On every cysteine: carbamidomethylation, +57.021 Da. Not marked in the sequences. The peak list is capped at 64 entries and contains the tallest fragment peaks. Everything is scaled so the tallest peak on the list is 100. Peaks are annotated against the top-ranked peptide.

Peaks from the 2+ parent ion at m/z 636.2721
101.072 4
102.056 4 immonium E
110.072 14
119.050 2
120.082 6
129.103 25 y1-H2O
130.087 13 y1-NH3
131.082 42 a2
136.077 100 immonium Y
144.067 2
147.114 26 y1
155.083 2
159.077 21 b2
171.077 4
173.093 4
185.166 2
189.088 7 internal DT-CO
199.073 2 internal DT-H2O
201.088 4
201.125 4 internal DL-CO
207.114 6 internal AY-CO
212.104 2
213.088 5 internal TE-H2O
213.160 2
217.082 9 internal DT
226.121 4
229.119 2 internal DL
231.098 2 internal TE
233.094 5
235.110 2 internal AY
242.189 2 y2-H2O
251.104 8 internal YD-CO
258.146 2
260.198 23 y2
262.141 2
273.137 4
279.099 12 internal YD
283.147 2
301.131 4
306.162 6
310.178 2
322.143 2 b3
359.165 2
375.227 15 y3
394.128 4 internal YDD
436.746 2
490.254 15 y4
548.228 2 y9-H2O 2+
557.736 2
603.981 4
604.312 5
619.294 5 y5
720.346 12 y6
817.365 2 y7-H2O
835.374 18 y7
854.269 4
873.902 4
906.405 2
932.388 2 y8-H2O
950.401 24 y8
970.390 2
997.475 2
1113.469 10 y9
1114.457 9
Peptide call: SAYDDTEN(+0.98)DLK
P(correct): 99%
Mods: deamidation on N8 | Formula: C52H78N12O25 | Calculated mass: 1270.5201 Da | Precursor error: +7.5 ppm | Explained intensity: 79% | Cleavages seen: 9 of 10 | Protein: Transport and Golgi organization protein 1 homolog (MIA3, Q5JRA6) | Observed mass: 1270.530 Da

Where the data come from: Biological source: Homo sapiens. Sample conditions: method: Q Exactive, LC-MS/MS. Cleavage enzyme: trypsin. The spectra were recorded with HCD fragmentation.